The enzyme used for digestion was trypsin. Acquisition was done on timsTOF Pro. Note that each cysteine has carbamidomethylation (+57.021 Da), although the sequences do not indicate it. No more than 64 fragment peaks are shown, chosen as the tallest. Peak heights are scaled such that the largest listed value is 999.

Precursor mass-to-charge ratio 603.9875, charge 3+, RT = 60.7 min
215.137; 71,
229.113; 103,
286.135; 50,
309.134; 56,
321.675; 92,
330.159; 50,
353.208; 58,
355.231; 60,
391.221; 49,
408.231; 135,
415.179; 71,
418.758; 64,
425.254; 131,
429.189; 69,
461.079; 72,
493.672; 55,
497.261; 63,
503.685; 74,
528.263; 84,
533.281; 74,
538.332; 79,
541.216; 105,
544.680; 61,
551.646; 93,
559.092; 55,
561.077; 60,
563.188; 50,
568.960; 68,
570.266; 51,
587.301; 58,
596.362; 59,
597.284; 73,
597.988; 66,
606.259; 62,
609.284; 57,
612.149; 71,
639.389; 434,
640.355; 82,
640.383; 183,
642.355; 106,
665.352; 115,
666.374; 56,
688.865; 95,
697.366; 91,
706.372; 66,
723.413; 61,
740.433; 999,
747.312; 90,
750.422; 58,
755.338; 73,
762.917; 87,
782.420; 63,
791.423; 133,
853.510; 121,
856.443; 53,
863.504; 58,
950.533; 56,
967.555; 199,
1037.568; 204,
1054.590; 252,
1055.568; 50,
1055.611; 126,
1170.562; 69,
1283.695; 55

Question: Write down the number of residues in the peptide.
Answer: 16 amino acid residues.

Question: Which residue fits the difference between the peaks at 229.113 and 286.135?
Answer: Gap of 57.022 observed, consistent with residue mass 57.021 for glycine (G).

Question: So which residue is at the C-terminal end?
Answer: Residue: arginine (R).

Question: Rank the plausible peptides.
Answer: VEGLEDLSNLTTLHLR (99%)

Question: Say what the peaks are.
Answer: 215.14 = internal-LT, 229.11 = b2, 286.14 = b3, 408.23 = y3-NH3, 415.18 = internal-GLED, 418.76 = y7-NH3++, 425.25 = y3, 429.19 = internal-EGLE, 528.26 = b5, 538.33 = y4, 597.99 = prec-H2O+++, 639.39 = y5, 697.37 = y12-H2O++, 706.37 = y12++, 723.41 = y6-NH3, 740.43 = y6, 762.92 = y13++, 782.42 = y14-H2O++, 791.42 = y14++, 853.51 = y7, 950.53 = y8-NH3, 967.56 = y8, 1037.57 = y9-NH3, 1054.59 = y9

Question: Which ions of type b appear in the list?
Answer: b2, b3 and b5.

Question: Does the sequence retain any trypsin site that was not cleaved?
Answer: No site was missed.

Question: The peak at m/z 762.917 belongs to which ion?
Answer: You are looking at y13++ at m/z 762.917, which corresponds to the last 13 residues (LEDLSNLTTLHLR), charge 2+.